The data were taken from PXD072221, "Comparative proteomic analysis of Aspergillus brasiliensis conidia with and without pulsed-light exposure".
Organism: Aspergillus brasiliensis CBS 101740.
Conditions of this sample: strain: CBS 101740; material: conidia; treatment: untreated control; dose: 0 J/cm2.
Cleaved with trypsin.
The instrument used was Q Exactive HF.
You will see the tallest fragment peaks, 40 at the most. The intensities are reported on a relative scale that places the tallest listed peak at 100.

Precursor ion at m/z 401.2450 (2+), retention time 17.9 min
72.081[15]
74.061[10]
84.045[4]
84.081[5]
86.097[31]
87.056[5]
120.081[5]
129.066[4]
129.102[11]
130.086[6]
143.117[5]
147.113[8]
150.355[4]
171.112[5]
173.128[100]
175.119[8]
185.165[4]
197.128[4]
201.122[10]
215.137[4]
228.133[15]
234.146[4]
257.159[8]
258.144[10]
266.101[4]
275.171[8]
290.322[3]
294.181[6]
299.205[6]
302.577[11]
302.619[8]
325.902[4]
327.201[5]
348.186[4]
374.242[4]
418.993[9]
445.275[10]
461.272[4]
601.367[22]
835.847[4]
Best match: SLGVAVQK (99%)
Mods: none; Elemental formula: C35H64N10O11; Calculated monoisotopic mass: 800.4756 Da; Precursor mass error: -0.2 ppm; Intensity explained: 71%; Observed mass: 800.475 Da; Residues whose order the peaks leave open: S1-L2
Labelled peaks:
72.081	imm(V)
84.045	imm(Q-NH3)
84.081	imm(K-NH3)
86.097	imm(L/I)
129.102	y1-H2O
130.086	y1-NH3
143.117	internal LG-CO
147.113	y1
171.112	internal LG
173.128	a2
201.122	b2
228.133	internal VQ
257.159	y2-H2O
258.144	b3
275.171	y2
327.201	internal GVAV
374.242	y3
445.275	y4
601.367	y6